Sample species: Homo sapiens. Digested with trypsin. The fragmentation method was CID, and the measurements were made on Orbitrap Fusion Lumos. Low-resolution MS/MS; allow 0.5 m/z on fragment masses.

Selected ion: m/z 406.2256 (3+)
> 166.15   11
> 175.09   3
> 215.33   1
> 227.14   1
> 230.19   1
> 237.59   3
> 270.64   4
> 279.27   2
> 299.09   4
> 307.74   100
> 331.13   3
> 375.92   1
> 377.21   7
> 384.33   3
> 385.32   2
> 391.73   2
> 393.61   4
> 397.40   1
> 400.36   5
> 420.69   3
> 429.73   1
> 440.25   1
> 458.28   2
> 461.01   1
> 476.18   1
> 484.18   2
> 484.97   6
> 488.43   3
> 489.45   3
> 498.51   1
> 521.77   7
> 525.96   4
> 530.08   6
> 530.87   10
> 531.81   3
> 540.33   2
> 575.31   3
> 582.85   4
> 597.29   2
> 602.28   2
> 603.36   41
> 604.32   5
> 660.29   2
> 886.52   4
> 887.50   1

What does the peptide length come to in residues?
Peptide length = 8 residues.

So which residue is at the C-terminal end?
R = arginine.

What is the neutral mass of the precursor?
That works out to 1215.655 Da: (m/z − 1.00728) × 3.

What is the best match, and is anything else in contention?
* [TMT6plex]-FPEGPERR (99%)

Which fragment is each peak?
166.15 y2++; 175.09 y1; 279.27 y4++; 307.74 y5++; 331.13 y2; 377.21 b1; 400.36 prec-H2O+++; 420.69 y7++; 521.77 b7++; 575.31 a3; 603.36 b3; 604.32 b3 isotope; 886.52 b6; 887.50 b6 isotope

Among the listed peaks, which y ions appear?
y1, y2, y4, y5 and y7.

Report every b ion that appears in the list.
b1, b3, b6 and b7.

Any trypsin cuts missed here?
1; cleavage was missed after R7.